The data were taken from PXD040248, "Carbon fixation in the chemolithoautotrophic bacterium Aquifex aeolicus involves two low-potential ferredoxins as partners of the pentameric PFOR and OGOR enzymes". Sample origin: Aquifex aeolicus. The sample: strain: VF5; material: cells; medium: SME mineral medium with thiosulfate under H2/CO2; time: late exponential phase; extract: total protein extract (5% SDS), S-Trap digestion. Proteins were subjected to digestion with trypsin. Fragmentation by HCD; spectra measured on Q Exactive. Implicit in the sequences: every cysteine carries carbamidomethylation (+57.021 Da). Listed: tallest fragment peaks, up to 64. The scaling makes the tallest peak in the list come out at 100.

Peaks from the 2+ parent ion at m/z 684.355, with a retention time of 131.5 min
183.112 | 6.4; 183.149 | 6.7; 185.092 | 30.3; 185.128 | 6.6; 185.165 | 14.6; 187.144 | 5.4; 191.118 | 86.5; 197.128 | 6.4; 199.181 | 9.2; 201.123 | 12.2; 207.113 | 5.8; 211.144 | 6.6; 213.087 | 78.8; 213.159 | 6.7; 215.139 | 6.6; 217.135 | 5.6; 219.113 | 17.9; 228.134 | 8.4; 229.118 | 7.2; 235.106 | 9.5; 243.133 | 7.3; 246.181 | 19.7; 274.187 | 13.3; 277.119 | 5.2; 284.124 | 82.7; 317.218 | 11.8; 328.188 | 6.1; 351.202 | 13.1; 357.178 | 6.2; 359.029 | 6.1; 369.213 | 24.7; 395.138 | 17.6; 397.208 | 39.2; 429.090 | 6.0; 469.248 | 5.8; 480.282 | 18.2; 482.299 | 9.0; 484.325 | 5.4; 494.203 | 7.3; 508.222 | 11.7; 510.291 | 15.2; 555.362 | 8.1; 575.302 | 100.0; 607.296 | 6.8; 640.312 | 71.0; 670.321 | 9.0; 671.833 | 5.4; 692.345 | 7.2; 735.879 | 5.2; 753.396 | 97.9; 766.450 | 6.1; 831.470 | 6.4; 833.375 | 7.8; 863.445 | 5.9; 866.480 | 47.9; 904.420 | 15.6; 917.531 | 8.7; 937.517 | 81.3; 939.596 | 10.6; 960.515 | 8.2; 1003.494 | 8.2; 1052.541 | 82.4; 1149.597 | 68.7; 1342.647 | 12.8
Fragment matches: 246.181 y2 +VK, 317.218 y3 +A, 480.282 y4 +Y, 640.312 y5 +C, 753.396 y6 +I, 866.480 y7 +L, 937.517 y8 +A, 1052.541 y9 +D, 1149.597 y10 +P, 575.302 y10^2+, 219.113 b2 +AF, 191.118 a2, 185.092 internal-PD-28, 185.128 internal-AL, 207.113 internal-YA-28, 213.087 internal-PD, 235.106 internal-YA, 284.124 internal-PDA, 395.138 internal-CYA, 397.208 internal-PDAL, 508.222 internal-ICYA, 510.291 internal-PDALI, 670.321 internal-PDALIC
Top hit: AFPDALICYAVK (99%)
Modifications: only the fixed ones; Formula: C64H98N14O17S; Monoisotopic mass: 1366.6955 Da; Intensity explained: 75%; Backbone bonds with an ion: 9 of 11; Source protein: Diaminopimelate decarboxylase (lysA, O67262); Residues: 54-65; Organism: Aquifex aeolicus; Order not fixed by the main ion series: A1-F2, V11-K12